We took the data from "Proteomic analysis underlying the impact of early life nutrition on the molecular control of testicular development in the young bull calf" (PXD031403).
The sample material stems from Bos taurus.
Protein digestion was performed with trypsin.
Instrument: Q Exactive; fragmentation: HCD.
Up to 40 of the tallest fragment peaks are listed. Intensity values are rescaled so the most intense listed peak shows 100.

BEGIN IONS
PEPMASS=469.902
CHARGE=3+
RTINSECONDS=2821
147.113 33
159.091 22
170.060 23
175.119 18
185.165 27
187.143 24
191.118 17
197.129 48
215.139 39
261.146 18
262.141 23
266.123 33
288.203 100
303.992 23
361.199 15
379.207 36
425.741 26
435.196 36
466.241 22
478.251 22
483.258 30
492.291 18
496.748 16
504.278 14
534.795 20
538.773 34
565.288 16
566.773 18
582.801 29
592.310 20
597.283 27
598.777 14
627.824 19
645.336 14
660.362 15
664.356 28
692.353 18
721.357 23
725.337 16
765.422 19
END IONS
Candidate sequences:
1) TVHQMFSTTLDK [good]
Theoretical neutral mass: 1406.6864 Da | Explained intensity: 13% | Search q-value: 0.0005 | Species: Bos taurus | Neutral mass: 1406.684 Da
Annotated peaks: 147.113 (y1), 664.356 (y6), 597.283 (b5), 262.141 (y2), 466.241 (b4)